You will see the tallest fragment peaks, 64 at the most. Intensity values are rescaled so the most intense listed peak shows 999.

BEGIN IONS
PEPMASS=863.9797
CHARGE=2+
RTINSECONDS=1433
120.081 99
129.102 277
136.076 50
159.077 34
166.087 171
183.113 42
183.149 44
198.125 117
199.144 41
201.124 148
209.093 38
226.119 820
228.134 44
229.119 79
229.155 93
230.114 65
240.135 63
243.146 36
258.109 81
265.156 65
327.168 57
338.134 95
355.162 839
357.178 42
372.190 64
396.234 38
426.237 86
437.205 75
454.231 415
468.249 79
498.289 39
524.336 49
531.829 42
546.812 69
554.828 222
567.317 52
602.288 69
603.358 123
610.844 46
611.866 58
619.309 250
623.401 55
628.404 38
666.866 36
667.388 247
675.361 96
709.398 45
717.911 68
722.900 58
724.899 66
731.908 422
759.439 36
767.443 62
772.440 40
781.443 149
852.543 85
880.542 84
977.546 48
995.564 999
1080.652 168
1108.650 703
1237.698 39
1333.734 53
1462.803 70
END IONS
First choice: [Gln->pyro-Glu]-QKRKVGTVDLPQEVF
Est. probability: 0.99
Mods: cyclisation to pyroglutamate on the N-terminus
Formula: C78H127N21O23
Error: +2.0 ppm
Explained intensity: 80%
Cleavages seen: 11 of 14
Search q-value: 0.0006
Source protein: Large ribosomal subunit protein uL4 (rplD, A0A0K2G9L7)
Precursor neutral mass: 1725.945 Da
Stretches of unproven order: Q1-K2, G6-V8
Explained peaks: F immonium at 120.081 | GT internal at 159.077 | y1 at 166.087 | TV-H2O internal at 183.113 | PQ-CO internal at 198.125 | TV internal at 201.124 | PQ internal at 226.119 | DL internal at 229.119 | QE-CO internal at 230.114 | b2 at 240.135 | QE internal at 258.109 | y2 at 265.156 | PQE internal at 355.162 | QEV internal at 357.178 | b3 at 396.234 | DLPQ internal at 454.231 | LPQE internal at 468.249 | b9++ at 498.289 | b4 at 524.336 | b10++ at 554.828 | y5-NH3 at 602.288 | b11++ at 603.358 | y5 at 619.309 | b5 at 623.401 | b12++ at 667.388 | b13-H2O++ at 722.900 | b13++ at 731.908 | b14-H2O++ at 772.440 | b14++ at 781.443 | a8 at 852.543 | b8 at 880.542 | b9-H2O at 977.546 | b9 at 995.564 | a10 at 1080.652 | b10 at 1108.650 | b13 at 1462.803

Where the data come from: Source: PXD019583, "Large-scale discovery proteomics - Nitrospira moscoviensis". The sample was sourced from Nitrospira moscoviensis. Protein digestion was performed with chymotrypsin. Spectrometer: Q Exactive.